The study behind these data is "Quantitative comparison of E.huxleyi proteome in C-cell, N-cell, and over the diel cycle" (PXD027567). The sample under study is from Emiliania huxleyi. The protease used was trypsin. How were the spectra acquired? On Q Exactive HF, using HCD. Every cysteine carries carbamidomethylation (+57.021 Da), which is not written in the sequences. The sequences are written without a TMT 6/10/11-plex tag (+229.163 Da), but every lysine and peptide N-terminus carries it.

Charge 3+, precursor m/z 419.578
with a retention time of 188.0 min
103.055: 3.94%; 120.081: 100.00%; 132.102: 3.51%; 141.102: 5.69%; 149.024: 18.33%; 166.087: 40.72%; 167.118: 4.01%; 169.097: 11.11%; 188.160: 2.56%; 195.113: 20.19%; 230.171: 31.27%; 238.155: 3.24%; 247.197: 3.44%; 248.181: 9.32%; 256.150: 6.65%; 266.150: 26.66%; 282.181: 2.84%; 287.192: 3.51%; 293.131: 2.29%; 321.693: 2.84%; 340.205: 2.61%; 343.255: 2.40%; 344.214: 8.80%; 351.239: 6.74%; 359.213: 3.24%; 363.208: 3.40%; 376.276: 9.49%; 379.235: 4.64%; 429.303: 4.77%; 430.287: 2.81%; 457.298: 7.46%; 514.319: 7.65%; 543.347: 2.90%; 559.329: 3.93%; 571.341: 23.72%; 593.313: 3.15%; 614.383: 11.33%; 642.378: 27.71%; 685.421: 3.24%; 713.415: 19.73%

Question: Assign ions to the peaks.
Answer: immonium F at 120.081; int AP-CO at 141.102; y1 at 166.087; int PP-CO at 167.118; int AP at 169.097; int PP at 195.113; intact tag at 230.171; int APP at 266.150; int PAI at 282.181; b1 at 287.192; b2 at 344.214; int PPAI at 379.235; a3 at 429.303; b3 at 457.298; b4 at 514.319; a5 at 543.347; b5 at 571.341; a6 at 614.383; b6 at 642.378; a7 at 685.421; b7 at 713.415

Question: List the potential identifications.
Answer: GGLGGAAPPAIF (0.99)

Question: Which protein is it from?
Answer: Light harvesting protein (Lhcf32, R1CP00), residues 210 to 221 (other genes whose proteins hold it: 3).

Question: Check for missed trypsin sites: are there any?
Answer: There are none.

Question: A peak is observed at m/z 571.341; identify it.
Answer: Assignment for m/z 571.341: b5, i.e. the first 5 residues (GGLGG), charge 1+.